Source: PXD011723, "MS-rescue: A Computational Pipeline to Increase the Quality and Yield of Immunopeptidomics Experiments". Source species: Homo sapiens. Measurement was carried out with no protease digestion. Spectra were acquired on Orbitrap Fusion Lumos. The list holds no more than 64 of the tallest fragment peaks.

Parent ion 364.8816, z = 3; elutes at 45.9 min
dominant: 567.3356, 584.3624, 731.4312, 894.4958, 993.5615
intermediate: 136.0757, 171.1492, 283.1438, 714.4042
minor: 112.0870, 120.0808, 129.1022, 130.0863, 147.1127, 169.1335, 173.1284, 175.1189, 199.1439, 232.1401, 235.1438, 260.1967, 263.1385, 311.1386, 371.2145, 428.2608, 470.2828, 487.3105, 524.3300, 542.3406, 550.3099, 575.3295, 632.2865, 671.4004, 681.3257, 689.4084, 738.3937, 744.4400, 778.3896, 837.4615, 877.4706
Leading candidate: VVYFPVRGR 0.99
Mods: none; Molecular formula: C52H81N15O11; Precursor mass error: -0.9 ppm; Intensity explained: 89%; Protein match: Glutathione S-transferase P (GSTP1, P09211); Observed mass: 1091.623 Da; Order not fixed by the main ion series: V6-R7
Fragment assignments:
894.50 y7
584.36 y5
993.56 y8
567.34 y5-NH3
731.43 y6
171.15 a2
136.08 immonium Y
283.14 YF-CO internal
714.40 y6-NH3
120.08 immonium F
235.14 VY-CO internal
470.28 y4-NH3
263.14 VY internal
199.14 b2
877.47 y7-NH3
232.14 y2
311.14 YF internal
371.21 y3-NH3
175.12 y1
112.09 immonium R-NH3
487.31 y4